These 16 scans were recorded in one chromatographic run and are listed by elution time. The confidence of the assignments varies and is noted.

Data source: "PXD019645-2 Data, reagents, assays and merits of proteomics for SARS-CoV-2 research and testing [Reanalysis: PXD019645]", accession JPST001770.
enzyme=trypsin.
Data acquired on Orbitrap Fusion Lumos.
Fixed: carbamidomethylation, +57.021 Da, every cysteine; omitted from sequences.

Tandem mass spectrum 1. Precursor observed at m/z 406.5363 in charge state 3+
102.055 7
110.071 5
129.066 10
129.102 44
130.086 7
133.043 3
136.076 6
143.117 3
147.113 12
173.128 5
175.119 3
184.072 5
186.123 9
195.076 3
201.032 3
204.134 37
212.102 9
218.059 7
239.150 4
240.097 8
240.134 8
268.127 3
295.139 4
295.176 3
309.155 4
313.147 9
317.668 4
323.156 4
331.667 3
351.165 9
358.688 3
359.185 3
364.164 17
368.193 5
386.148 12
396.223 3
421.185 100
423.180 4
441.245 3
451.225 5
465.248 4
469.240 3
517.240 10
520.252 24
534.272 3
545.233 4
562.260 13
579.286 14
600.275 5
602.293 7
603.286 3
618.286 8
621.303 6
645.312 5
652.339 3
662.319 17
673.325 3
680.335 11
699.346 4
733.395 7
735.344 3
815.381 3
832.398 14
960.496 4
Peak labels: y1 +K 147.113; y2 +G 204.134; y3 +C 364.164; y4 +G 421.185; y5 +V 520.252; y6 +T 621.303; y7 +N 735.344; y8 +P 832.398; y9 +K 960.496; y1-H2O 129.102; y1-NH3 130.086; y2-H2O 186.123; y6-H2O 603.286; b2-H2O 240.097; b3-H2O 368.193; b4-H2O 465.248; b5-H2O 579.286; b6-H2O 680.335; a1 102.055; int. PN 212.102; int. GC 218.059; int. KPNT 441.245; int. PNTVG 469.240; Imm-C(cam) 133.043
Best candidate: EQKPNTVGCGK (0.99)
Mods: only the fixed ones | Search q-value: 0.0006 | Residues the ladder does not order: E1-Q2

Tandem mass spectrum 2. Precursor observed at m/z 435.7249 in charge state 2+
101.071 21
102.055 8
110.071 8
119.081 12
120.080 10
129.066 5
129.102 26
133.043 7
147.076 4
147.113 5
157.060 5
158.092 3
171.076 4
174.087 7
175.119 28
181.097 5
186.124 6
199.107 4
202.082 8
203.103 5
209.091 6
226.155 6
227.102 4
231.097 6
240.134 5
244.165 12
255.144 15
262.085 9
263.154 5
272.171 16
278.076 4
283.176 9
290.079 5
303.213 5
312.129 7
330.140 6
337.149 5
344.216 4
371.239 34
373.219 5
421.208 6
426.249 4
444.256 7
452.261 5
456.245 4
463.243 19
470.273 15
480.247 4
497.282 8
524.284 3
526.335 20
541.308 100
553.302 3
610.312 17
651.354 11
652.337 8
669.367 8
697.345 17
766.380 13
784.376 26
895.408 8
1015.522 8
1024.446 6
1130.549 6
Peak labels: y1 +R 175.119; y2 +P 272.171; y3 +T 373.219; y4 +A 444.256; y5 +P 541.308; y6 +Q 669.367; b2 +NS 202.082; b3 +Q 330.140; y1-NH3 158.092; y2-NH3 255.144; y4-H2O 426.249; y5-NH3 524.284; y6-H2O 651.354; y6-NH3 652.337; b3-H2O 312.129; a2 174.087; Imm-Q 101.071
Best candidate: NSQPATPR (0.99)
Mods: none | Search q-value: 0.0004 | Residues the ladder does not order: N1-S2

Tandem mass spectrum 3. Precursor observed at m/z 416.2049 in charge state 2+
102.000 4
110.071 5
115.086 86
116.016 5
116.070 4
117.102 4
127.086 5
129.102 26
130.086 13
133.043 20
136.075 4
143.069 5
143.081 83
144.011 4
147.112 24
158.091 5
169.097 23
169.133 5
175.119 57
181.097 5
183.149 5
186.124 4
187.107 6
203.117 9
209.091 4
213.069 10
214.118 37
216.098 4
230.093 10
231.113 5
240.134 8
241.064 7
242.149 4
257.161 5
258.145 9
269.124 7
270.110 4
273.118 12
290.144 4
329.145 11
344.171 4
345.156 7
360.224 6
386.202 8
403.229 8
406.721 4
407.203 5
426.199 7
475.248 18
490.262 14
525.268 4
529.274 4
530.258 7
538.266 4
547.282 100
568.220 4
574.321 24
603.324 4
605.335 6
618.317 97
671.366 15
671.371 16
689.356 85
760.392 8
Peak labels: y1 +K 147.112; y3 +NV 360.224; y4 +D 475.248; y5 +V 574.321; y6 +P 671.371; y1-H2O 129.102; y1-NH3 130.086; b5-H2O 568.220; a1 133.043; a2 230.093; p-H2O^2+ 407.203
Best candidate: CPVDNVK (0.90)
Mods: only the fixed ones | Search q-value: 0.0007 | Residues the ladder does not order: N5-V6

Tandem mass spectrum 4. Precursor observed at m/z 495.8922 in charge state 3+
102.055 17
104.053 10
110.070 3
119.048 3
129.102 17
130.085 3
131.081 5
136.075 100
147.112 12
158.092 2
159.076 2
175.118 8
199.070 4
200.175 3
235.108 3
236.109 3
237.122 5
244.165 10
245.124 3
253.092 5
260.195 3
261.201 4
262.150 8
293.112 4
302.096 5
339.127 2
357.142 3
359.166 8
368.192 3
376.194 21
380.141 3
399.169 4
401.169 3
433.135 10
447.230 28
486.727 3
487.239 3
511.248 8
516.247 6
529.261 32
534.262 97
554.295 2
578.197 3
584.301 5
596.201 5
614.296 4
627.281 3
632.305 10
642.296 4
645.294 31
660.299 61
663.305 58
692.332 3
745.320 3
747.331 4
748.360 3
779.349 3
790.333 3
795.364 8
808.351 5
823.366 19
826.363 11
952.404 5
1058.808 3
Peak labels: y1 +R 175.118; y2 +S 262.150; y3 +N 376.194; y4 +A 447.230; y5 +S 534.262; y6 +E 663.305; y7 +Y 826.363; b5 529.261; b6 +M 660.299; b7 +Y 823.366; b8 +E 952.404; y1-NH3 158.092; y2-NH3 245.124; y3-NH3 359.166; y5-H2O 516.247; y6-H2O 645.294; y7-H2O 808.351; b5-H2O 511.248; b6-H2O 642.296; a2 200.175; a6 632.305; a7 795.364; int. SA-CO 131.081; int. SA 159.076; int. YE 293.112; int. EGD 302.096; int. YES 380.141; int. VEGD 401.169; int. EGDM 433.135; Imm-E 102.055; Imm-M 104.053; Imm-Y 136.075
Best candidate: KVEGDMYESANSR (0.99)
Mods: none | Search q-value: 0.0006 | Residues the ladder does not order: K1-D5

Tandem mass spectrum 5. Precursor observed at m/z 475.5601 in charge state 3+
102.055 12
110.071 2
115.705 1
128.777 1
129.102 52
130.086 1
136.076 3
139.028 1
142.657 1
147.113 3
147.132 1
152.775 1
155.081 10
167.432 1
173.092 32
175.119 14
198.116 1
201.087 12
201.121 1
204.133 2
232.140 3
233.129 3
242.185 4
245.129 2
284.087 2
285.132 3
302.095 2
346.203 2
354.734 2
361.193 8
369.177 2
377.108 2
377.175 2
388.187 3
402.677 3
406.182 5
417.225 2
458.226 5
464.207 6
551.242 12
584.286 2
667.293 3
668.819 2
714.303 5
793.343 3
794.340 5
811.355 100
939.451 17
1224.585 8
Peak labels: y1 +R 175.119; y3 +SD 377.175; y4 +S 464.207; y5 +S 551.242; y6 +Y 714.303; y7 +P 811.355; y7^2+ 406.182; y8 +K 939.451; y10^2+ +DI 584.286; y11 +G 1224.585; b2 +AE 201.087; y7-H2O 793.343; a2 173.092; int. IK 242.185; int. EGD-H2O 284.087; int. EGD 302.095; Imm-E 102.055; Imm-Y 136.076
Best candidate: AEGDIKPYSSSDR (0.99)
Mods: none | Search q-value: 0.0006 | Residues the ladder does not order: A1-E2, D4-I5, S11-D12

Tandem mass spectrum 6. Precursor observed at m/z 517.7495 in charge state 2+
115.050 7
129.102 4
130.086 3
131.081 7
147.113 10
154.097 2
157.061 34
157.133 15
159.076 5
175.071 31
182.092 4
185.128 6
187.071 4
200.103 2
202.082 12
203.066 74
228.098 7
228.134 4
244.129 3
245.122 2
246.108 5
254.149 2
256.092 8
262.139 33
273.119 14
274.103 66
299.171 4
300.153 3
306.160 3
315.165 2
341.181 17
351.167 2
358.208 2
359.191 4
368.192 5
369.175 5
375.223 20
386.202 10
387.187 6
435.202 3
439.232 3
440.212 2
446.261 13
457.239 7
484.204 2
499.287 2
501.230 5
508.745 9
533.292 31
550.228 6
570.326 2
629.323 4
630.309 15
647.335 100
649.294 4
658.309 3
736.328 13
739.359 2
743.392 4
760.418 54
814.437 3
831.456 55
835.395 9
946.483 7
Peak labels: y2 +MR 306.160; y3 +E 435.202; y4 +D 550.228; y5 +V 649.294; y6 +S 736.328; y7 +V 835.395; b2 +QA 200.103; b3 +V 299.171; b4 +S 386.202; b2-H2O 182.092; b4-H2O 368.192; b4-NH3 369.175; a4 358.208; p-H2O^2+ 508.745
Best candidate: QAVSVDEMR (0.90)
Mods: none | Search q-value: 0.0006 | Residues the ladder does not order: Q1-A2, M8-R9

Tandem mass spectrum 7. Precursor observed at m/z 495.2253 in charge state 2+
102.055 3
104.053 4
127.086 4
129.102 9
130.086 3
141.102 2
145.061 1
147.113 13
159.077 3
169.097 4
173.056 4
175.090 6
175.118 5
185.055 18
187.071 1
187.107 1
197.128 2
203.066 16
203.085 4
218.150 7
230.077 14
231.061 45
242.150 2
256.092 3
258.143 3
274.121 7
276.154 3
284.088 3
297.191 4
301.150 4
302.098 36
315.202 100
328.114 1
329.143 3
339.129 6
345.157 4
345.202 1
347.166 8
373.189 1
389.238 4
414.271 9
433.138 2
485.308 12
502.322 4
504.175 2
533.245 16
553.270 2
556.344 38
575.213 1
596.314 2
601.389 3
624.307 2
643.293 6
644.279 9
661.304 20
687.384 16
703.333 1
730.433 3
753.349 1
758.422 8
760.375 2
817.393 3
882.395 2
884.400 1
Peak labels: y1 +R 175.118; y3 +GD 347.166; y4 +W 533.245; y5 +Q 661.304; y6 +V 760.375; y7 +G 817.393; b2 +DG 173.056; b3 +G 230.077; b4 +V 329.143; y5-NH3 644.279; a2 145.061; a4 301.150
Best candidate: DGGVQWGDR (0.99)
Mods: none | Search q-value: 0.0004 | Residues the ladder does not order: D1-G2, G7-D8

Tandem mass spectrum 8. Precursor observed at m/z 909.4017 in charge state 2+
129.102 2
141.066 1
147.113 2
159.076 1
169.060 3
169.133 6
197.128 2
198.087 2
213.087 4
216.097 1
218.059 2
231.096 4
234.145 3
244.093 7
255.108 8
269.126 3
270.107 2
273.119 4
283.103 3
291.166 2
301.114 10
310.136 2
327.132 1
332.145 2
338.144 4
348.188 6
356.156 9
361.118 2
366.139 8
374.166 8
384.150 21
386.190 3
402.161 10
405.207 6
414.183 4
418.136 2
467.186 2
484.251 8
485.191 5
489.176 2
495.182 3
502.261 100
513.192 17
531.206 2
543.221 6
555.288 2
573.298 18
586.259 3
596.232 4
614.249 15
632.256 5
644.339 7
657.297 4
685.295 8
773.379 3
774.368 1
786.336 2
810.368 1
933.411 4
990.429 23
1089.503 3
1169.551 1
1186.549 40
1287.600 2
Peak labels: y1 +K 147.113; y2 +S 234.145; y3 +G 291.166; y4 +G 348.188; y5 +G 405.207; y6 +P 502.261; y7 +A 573.298; y8 +A 644.339; y9 +E 773.379; y10 +C 933.411; y11 +G 990.429; y12 +V 1089.503; y13 +P 1186.549; y14 +T 1287.600; b3 +(ac)-SGG 244.093; b4 +G 301.114; b5 +T 402.161; b6 +E 531.206; b7 +T 632.256; y1-H2O 129.102; y6-H2O 484.251; y7-H2O 555.288; b2-H2O 169.060; b4-H2O 283.103; b5-H2O 384.150; b6-H2O 513.192; b9-H2O 810.368; a2 159.076; a3 216.097; a4 273.119; a5 374.166; int. PV-CO 169.133; int. PV 197.128; int. TE-H2O 213.087; int. GC 218.059; int. TE 231.096; int. PGGG 269.126; int. TET 332.145; int. PGGGS 356.156; int. CEA 361.118; int. PVGC 414.183; int. GCEA 418.136; int. PVGCE 543.221
Best candidate: (ac)-SGGGTETPVGCEAAPGGGSK (0.99)
Mods: acetylation on the N-terminus | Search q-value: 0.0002 | Residues the ladder does not order: S1-G3

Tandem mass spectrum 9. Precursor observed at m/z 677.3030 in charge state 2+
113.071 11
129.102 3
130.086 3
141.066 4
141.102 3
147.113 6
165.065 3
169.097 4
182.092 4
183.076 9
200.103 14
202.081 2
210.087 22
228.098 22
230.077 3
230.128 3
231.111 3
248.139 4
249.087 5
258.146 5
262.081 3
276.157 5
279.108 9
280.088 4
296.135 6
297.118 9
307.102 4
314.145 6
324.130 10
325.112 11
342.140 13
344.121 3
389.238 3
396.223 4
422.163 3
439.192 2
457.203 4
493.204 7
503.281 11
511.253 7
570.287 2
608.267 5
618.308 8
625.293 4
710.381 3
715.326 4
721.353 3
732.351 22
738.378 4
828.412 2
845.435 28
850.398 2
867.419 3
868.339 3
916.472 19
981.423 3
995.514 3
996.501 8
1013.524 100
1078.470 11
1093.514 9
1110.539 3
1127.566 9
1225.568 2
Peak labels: y1 +K 147.113; y2 +E 276.157; y7 868.339; y8 +L 981.423; y1-H2O 129.102; y1-NH3 130.086; y2-H2O 258.146; y5-NH3^2+ 297.118; a2 248.139
Best candidate: QFPLEESSCEK (0.90)
Mods: only the fixed ones | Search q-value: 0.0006 | Residues the ladder does not order: Q1-P3, E5-C9

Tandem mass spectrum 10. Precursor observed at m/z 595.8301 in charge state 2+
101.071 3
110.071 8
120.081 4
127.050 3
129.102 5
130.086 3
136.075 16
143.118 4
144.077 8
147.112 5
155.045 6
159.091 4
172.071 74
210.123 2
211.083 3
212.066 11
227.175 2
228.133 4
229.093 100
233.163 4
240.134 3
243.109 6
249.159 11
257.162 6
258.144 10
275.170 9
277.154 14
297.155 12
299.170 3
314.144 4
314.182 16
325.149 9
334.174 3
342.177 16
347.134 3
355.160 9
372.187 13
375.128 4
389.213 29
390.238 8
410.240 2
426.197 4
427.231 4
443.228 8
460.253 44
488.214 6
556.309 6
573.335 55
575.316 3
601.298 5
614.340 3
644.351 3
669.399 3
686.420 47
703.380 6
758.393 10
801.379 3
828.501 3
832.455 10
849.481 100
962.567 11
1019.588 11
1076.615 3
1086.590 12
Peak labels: y1 +K 147.112; y2 +Q 275.170; y3 +N 389.213; y4 +A 460.253; y5 +L 573.335; y6 +L 686.420; y7 +Y 849.481; y8 +I 962.567; y9 +G 1019.588; y10 +G 1076.615; b2 +NG 172.071; b3 +G 229.093; b4 +I 342.177; y1-H2O 129.102; y1-NH3 130.086; y2-H2O 257.162; y2-NH3 258.144; y3-NH3 372.187; y4-NH3 443.228; y5-NH3 556.309; y7-NH3 832.455; b2-NH3 155.045; b3-H2O 211.083; b3-NH3 212.066; b4-NH3 325.149; b5-NH3 488.214; b6-NH3 601.298; a2 144.077; a4 314.182; int. LL 227.175; int. GGI 228.133; int. NQ 243.109; int. IY-CO 249.159; int. IY 277.154; int. LAN 299.170; int. ANQ 314.144; int. GIY 334.174; int. IYL 390.238; int. LANQ 427.231; Imm-Q 101.071; Imm-Y 136.075
Best candidate: NGGIYLLANQK (0.99)
Mods: none | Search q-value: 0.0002 | Residues the ladder does not order: none

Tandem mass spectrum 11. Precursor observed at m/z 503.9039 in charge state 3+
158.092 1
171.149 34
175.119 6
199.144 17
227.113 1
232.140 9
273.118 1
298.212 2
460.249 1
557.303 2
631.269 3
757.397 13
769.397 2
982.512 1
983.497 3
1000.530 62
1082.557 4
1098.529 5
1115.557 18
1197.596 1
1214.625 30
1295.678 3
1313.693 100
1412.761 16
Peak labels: y1 +R 175.119; y5 631.269; y1-NH3 158.092; y2-NH3 273.118
Best candidate: DHVVLWEPDEDR (0.60)

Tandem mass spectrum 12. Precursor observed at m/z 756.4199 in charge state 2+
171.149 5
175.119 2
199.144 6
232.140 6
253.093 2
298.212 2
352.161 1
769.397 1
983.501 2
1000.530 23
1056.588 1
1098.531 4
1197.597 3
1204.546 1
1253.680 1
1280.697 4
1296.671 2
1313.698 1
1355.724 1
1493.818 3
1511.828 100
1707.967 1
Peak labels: y1 +R 175.119; y2 +G 232.140; y8 1000.530; y11 +VVD 1313.698; b2 +VV 199.144; b3 +V 298.212; b11 1280.697; y8-NH3 983.501; y9-NH3 1098.531; y10-NH3 1197.597; y11-NH3 1296.671; a2 171.149; p 1511.828
Best candidate: VVVVDSRPWLEGR (0.90)
Mods: none | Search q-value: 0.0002 | Residues the ladder does not order: V4-D5, S6-E11

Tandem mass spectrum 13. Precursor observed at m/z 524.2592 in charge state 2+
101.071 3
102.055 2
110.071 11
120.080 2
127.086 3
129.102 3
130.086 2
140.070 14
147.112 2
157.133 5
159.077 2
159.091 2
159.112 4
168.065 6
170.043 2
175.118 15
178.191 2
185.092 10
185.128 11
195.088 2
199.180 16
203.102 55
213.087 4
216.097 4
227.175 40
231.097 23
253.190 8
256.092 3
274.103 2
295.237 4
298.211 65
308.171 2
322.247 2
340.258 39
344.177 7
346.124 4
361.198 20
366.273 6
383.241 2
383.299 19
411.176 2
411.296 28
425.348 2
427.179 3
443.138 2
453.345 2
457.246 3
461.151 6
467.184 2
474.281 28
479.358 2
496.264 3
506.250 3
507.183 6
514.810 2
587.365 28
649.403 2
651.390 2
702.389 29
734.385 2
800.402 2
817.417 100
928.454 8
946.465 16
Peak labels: y1 +R 175.118; y2 +W 361.198; y3 +I 474.281; y4 +I 587.365; y5 +D 702.389; y6 +D 817.417; y7 +E 946.465; b2 +TE 231.097; b3 +D 346.124; b4 +D 461.151; y7-H2O 928.454; b2-H2O 213.087; b4-H2O 443.138; a2 203.102; int. II-CO 199.180; int. II 227.175; Imm-E 102.055; Imm-W 159.091
Best candidate: TEDDIIWR (0.99)
Mods: none | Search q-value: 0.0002 | Residues the ladder does not order: none

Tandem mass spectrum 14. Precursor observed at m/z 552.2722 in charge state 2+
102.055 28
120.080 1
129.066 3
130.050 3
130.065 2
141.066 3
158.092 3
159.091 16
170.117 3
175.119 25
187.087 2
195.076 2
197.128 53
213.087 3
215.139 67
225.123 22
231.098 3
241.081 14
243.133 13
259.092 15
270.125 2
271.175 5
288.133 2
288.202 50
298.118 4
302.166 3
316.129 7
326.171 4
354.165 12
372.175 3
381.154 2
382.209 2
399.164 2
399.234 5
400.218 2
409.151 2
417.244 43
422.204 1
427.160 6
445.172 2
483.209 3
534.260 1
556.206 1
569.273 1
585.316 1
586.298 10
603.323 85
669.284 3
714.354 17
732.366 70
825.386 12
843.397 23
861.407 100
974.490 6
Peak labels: y1 +R 175.119; y2 +L 288.202; y3 +E 417.244; y4 +W 603.323; y4^2+ 302.166; y5 +E 732.366; y6 +E 861.407; y7 +L 974.490; b2 +EL 243.133; b3 +E 372.175; y1-NH3 158.092; y2-NH3 271.175; y3-H2O 399.234; y3-NH3 400.218; y4-H2O 585.316; y4-NH3 586.298; y5-H2O 714.354; y6-H2O 843.397; y6-H2O^2+ 422.204; b2-H2O 225.123; b3-H2O 354.165; b4-H2O 483.209; b5-H2O 669.284; a1 102.055; a2 215.139; int. EE-CO 231.098; int. EE-H2O 241.081; int. EE 259.092; int. EW-CO 288.133; int. EW-H2O 298.118; int. EW 316.129; int. EEW-H2O 427.160; int. EEW 445.172; Imm-W 159.091
Best candidate: ELEEWELR (0.99)
Mods: none | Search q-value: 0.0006 | Residues the ladder does not order: none

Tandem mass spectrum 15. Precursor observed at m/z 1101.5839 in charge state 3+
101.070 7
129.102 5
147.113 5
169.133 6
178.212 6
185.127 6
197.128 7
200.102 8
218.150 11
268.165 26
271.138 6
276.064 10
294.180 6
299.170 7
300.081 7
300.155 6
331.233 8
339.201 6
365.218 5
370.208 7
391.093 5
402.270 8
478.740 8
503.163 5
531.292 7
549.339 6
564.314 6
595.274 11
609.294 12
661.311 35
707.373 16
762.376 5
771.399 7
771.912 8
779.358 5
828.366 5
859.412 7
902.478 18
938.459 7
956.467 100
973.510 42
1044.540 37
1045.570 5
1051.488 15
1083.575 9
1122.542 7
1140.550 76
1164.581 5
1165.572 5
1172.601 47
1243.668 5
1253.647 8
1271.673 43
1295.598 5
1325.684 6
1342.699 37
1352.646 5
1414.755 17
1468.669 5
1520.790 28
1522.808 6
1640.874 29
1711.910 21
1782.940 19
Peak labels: y1 +K 147.113; y7 661.311; y9 +PT 859.412; y10 +P 956.467; y10^2+ 478.740; y12 +PS 1140.550; y13 +L 1253.647; y16 +PVA 1520.790; b5 609.294; b8 +PPV 902.478; b9 +A 973.510; b10 +A 1044.540; b11 +Q 1172.601; b12 +V 1271.673; b13 +A 1342.699; b14^2+ +A 707.373; b15^2+ +Q 771.399; b16 +V 1640.874; b17 +A 1711.910; b18 +A 1782.940; y1-H2O 129.102; y10-H2O 938.459; y12-H2O 1122.542; b13-NH3 1325.684; a12 1243.668; int. PV-CO 169.133; int. AL 185.127; int. PV 197.128; int. AQ 200.102; int. PVA 268.165; int. AAQ 271.138; int. PPV 294.180; int. AQV 299.170; int. PVAA 339.201; int. PPVA 365.218; int. VAAQ 370.208; int. PPVAAQ 564.314; int. PPTPSD 595.274; Imm-Q 101.070
Best candidate: RPPEEPPVAAQVAAQVAAPVALPSPPTPSDGGTK (0.99)
Mods: none | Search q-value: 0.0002 | Residues the ladder does not order: R1-E5, P6-V8, P19-A21, P23-S24, P26-T27, P28-T33

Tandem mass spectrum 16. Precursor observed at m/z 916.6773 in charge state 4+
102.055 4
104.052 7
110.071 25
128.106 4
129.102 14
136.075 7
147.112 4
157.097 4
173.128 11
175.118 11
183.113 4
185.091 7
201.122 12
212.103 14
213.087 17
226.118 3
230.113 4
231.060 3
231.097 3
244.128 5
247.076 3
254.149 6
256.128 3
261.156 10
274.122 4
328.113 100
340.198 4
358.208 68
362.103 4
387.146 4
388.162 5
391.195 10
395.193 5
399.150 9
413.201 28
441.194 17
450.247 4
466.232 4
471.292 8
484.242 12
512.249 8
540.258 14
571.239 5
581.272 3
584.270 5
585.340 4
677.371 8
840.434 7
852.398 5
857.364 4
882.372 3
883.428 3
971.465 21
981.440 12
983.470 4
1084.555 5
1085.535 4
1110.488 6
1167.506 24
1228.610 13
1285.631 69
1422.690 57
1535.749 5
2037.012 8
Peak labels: y1 +R 175.118; y3 +FQ 450.247; y5 +NL 677.371; y6 +Y 840.434; y7 +M 971.465; y8 +I 1084.555; y10 +GS 1228.610; y11 +G 1285.631; y12 +H 1422.690; y15^2+ +TEL 883.428; y18 +ASL 2037.012; b2 +VT 201.122; b5 +AMH 540.258; b8 +PTN 852.398; b9 +E 981.440; b10 +E 1110.488; b11 +G 1167.506; b2-H2O 183.113; b3-H2O 254.149; a2 173.128; int. GV-CO 129.102; int. GV 157.097; int. TE-H2O 213.087; int. DD 231.060; int. TE 231.097; int. DM 247.076; int. DDM 362.103; int. YNL 391.195; Imm-E 102.055; Imm-M 104.052; Imm-H 110.071; Imm-Y 136.075
Best candidate: VTAMHPTNEEGVDDMASLTELHGGSIMYNLFQR (0.99)
Mods: none | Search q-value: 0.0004 | Residues the ladder does not order: V1-T2, A3-H5, P6-N8, V12-M15, A16-L18, T19-L21, G24-S25, N29-L30, F31-Q32